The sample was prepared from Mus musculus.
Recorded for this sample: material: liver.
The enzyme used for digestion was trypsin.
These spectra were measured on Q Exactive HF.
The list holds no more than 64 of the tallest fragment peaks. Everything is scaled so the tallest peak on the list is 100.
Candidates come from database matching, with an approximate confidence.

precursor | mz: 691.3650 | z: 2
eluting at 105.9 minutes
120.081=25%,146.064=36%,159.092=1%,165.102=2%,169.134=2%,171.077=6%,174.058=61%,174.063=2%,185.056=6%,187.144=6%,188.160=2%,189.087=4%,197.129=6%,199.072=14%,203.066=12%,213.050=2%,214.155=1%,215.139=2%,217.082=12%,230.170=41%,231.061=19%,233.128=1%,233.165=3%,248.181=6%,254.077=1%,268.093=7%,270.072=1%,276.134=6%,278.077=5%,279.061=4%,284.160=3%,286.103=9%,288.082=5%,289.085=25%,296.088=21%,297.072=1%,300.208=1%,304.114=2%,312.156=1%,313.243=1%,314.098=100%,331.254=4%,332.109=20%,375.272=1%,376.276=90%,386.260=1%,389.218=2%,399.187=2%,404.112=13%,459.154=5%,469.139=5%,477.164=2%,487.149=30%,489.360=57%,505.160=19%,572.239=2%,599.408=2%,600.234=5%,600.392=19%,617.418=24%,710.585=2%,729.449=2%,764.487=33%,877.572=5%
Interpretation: (ac)-MDDTLFQLK(tmt)
Reliability: 99%
Also possible: none close
Chemical formula: C59[13C]4H101N12[15N]O19S
Precursor error: -0.5 ppm
Protein's organism: Mus musculus
Observed mass: 1380.715 Da
Residues whose order the peaks leave open: none
Fragment annotation:
y1+	376.276
y2+	489.360
y3+	617.418
y4+	764.487
y5+	877.572
b1+	174.058
b2+	289.085
b3+	404.112
b4+	505.160
y3-H2O+	599.408
y3-NH3+	600.392
b4-H2O+	487.149
b5-H2O+	600.234
a1+	146.064
a4+	477.164
int TL-CO	187.144
int DT-CO	189.087
int TL-H2O	197.129
int DT-H2O	199.072
int DD-CO	203.066
int TL	215.139
int DT	217.082
int DD	231.061
int FQ	276.134
int DDT-H2O	314.098
int DDT	332.109
int LFQ	389.218
immonium F	120.081
whole tag	230.170